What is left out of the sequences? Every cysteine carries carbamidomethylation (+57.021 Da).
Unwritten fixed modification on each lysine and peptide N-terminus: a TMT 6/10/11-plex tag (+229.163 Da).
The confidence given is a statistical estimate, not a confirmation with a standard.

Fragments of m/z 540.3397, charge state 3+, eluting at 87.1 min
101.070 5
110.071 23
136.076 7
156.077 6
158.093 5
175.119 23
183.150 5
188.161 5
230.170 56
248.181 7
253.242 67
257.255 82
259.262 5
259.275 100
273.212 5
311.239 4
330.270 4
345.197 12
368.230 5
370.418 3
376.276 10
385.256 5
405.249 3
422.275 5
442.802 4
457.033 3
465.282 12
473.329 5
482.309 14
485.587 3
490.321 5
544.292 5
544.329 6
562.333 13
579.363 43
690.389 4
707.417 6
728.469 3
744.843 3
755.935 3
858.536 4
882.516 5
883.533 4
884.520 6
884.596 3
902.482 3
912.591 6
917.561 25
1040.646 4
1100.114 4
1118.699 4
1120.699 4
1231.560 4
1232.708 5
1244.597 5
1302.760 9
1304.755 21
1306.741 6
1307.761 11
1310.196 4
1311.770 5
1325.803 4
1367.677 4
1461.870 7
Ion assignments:
- 175.119: y1 +R
- 385.256: y3 +PL
- 482.309: y4 +P
- 579.363: y5 +P
- 707.417: y6 +Q
- 917.561: y8 +PL
- 345.197: b1 +D
- 912.591: b4 +KPL
- 1040.646: b5 +Q
- 158.093: y1-NH3
- 368.230: y3-NH3
- 465.282: y4-NH3
- 562.333: y5-NH3
- 690.389: y6-NH3
- 884.596: a4
- 405.249: PPPL internal
- 101.070: imm. Q
- 230.170: tag ion
Likeliest peptide: DKPLQPPPLR
Certainty: secure, 99%
Competing matches: none found
Chemical formula: C69[13C]8H129N17[15N]2O18 | Precursor mass error: +0.0 ppm | Protein: Adenylate/nucleoside-diphosphate kinase (MGAL_10B006334, A0A8B6FU46) | Residues: 425-434 | Protein's organism: Mytilus galloprovincialis | Precursor neutral mass: 1617.997 Da | Residues the ladder does not order: P3-L4, P8-L9

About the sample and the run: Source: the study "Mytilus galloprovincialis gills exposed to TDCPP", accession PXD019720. Sample from Mytilus galloprovincialis. Recorded for this sample: run type: fraction series; material: gills; mixed conditions: control, solvent control (acetone) and TDCPP 10 µg/L at 7 and 28 days; extract: high pH reversed-phase peptide fraction; fraction: fraction 6. Proteins were proteolysed with trypsin. Mass spectrometer: LTQ Orbitrap Elite.